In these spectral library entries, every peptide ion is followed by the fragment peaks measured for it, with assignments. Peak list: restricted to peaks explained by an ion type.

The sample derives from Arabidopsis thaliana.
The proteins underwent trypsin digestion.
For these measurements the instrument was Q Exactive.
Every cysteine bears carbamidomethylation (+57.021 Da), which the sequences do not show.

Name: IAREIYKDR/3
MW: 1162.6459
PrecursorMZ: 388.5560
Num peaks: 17
84.045 2 E-H2O immonium
84.081 8 K-NH3 immonium
86.097 100 L/I immonium
102.055 3 E immonium
112.087 3 R-NH3 immonium
136.076 17 Y immonium
157.133 3 a2
175.119 23 y1
290.146 5 y2
291.154 2 y4 2+
418.240 13 y3
442.276 5 a4
470.272 7 b4
517.274 8 y8-NH3 2+
525.788 46 y8 2+
581.302 9 y4
583.354 6 b5
Confidence: firm

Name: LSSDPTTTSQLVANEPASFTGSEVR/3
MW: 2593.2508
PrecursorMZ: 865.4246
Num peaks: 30
186.087 7 internal AN
201.123 8 b2
216.099 5 internal SQ
226.082 4 internal NE-H2O
244.093 7 internal NE
256.130 4 internal PAS
274.187 8 y2
290.100 3 internal SSD
315.131 6 internal ANE
403.183 9 b4
525.764 25 y10 2+
547.281 14 y5
601.285 4 b6
648.331 20 y6
702.332 5 b7
795.400 16 y7
803.386 5 b8
882.428 24 y8
953.466 17 y9
1000.462 6 b10-H2O
1018.461 19 b10
1032.498 3 y10-H2O
1050.519 100 y10
1131.551 15 b11
1179.569 9 y11
1276.592 4 y12-NH3
1293.604 11 y12
1347.627 7 y13-NH3
1364.648 16 y13
1463.717 5 y14
Confidence: firm

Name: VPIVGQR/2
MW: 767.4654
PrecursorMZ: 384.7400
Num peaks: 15
70.066 100 P immonium
72.081 50 V immonium
84.045 38 Q-NH3 immonium
86.097 58 L/I immonium
101.071 14 Q immonium
169.134 15 a2
175.120 15 y1
183.149 48 internal PI-CO
197.129 16 b2
211.143 23 internal PI
335.205 62 y6 2+
360.198 23 y3
459.267 67 y4
572.350 37 y5
669.404 18 y6
Confidence: firm

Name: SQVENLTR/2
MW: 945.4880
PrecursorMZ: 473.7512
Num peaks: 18
72.081 28 V immonium
84.045 8 E-H2O immonium
86.097 73 L/I immonium
87.056 6 N immonium
101.071 5 Q immonium
102.055 6 E immonium
175.119 19 y1
188.103 7 a2
199.072 14 b2-NH3
216.098 79 b2
229.118 5 internal VE
276.166 8 y2
389.253 8 y3
421.230 10 y7-H2O 2+
503.294 25 y4
614.320 7 y5-H2O
632.335 55 y5
731.404 100 y6
Confidence: firm

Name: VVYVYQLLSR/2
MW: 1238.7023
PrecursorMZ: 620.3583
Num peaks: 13
86.097 44 L/I immonium
136.076 63 Y immonium
171.149 87 a2
175.119 10 y1
199.144 57 b2
262.151 11 y2
362.207 27 b3
375.235 9 y3
488.320 13 y4
616.378 19 y5
779.440 90 y6
878.507 41 y7
1041.572 100 y8
Confidence: firm

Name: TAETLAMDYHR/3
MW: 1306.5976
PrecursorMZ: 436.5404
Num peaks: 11
102.056 19 E immonium
104.053 16 M immonium
136.076 41 Y immonium
145.097 100 a2
173.092 46 b2
175.119 58 y1
475.242 27 y3
590.266 25 y4
721.315 50 y5
792.344 72 y6
905.426 22 y7
Confidence: firm